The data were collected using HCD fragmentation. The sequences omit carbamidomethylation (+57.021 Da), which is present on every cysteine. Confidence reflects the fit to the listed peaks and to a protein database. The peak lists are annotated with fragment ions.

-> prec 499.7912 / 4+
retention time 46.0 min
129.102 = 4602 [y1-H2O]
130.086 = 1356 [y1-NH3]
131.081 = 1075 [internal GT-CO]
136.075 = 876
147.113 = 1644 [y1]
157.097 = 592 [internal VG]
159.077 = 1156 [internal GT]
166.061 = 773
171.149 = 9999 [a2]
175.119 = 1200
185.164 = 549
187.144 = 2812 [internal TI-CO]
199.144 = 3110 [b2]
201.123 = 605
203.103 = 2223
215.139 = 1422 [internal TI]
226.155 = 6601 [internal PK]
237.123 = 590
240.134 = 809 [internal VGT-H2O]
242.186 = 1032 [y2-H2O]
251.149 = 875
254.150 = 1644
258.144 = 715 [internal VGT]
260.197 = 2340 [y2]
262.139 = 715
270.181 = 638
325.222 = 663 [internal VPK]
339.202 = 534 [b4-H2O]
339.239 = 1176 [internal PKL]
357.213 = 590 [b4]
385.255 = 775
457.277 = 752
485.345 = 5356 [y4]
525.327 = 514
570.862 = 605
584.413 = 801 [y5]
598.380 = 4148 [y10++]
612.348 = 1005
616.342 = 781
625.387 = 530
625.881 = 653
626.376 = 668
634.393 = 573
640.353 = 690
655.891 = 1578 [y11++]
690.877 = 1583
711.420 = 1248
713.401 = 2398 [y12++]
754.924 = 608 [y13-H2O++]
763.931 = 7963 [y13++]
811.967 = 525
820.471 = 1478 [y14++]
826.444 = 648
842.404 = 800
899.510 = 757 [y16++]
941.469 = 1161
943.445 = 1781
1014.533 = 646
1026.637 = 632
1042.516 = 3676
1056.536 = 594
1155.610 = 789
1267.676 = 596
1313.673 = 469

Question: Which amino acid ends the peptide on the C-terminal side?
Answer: The residue is lysine (K).

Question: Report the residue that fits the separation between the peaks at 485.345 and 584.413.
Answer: Measured gap 99.068 versus residue mass 99.068: a match to valine (V).

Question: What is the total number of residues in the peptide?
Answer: It contains 18 residues.

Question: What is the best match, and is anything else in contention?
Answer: VVGTITDDVRVQEVPKLK
How sure: high, 99%

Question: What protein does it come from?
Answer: Large ribosomal subunit protein eL18 (RPL18, Q07020), residues 82 to 99.

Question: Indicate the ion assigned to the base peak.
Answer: m/z 171.149 is labelled a2, which refers to the first 2 residues (VV), charge 1+, minus CO.

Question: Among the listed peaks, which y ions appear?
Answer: y1, y2, y4, y5, y10, y11, y12, y13, y14 and y16.

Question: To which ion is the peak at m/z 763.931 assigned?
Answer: The m/z 763.931 peak is y13++, meaning the last 13 residues (TDDVRVQEVPKLK), charge 2+.